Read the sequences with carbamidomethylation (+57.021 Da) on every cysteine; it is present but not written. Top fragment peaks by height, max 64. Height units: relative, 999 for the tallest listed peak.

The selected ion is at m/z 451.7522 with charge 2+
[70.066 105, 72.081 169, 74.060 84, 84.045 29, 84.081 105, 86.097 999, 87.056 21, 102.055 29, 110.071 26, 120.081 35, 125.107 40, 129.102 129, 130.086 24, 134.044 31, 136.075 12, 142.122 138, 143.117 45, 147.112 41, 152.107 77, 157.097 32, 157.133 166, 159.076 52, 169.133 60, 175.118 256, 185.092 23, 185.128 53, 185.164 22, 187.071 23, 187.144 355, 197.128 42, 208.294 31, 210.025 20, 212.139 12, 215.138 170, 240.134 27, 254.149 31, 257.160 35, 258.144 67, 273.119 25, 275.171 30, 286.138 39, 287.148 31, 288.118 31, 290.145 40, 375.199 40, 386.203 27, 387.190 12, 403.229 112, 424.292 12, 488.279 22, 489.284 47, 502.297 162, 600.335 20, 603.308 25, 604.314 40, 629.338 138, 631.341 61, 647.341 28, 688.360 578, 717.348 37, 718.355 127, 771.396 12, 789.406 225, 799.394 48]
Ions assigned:
| m/z | ion |
|---|---|
| 72.081 | imm V |
| 74.060 | imm T |
| 84.045 | imm E-18 |
| 86.097 | imm L/I |
| 102.055 | imm E |
| 159.076 | internal TG |
| 175.118 | y1 |
| 187.071 | internal GE |
| 187.144 | a2 |
| 197.128 | b2-18 |
| 215.138 | b2 |
| 254.149 | b3-18 |
| 273.119 | y2-17 |
| 286.138 | internal GEV |
| 288.118 | internal TGE |
| 290.145 | y2 |
| 386.203 | y3-17 |
| 403.229 | y3 |
| 502.297 | y4 |
| 631.341 | y5 |
| 688.360 | y6 |
| 771.396 | y7-18 |
| 789.406 | y7 |
Assignment: LTGEVIDR, probability 0.99
Mods: none; Formula: C38H67N11O14; Calculated monoisotopic mass: 901.4869 Da; Explained intensity: 64%; Precursor neutral mass: 901.490 Da
Probable co-eluting peptide: ALNDIAER (2+, m/z 451.24): b2 185.128, y3 375.199, y4 488.279, y5 603.308, y6 717.348

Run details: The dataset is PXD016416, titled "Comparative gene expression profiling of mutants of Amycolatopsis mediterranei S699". The sample derives from Amycolatopsis mediterranei S699. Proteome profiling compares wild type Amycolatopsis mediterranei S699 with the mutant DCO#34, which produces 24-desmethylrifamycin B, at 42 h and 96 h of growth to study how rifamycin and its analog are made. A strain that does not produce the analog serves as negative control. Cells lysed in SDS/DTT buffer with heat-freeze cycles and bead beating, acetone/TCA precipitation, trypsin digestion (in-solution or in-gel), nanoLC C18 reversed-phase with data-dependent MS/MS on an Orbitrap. The sample was digested using trypsin. Note that the instrument was Q Exactive.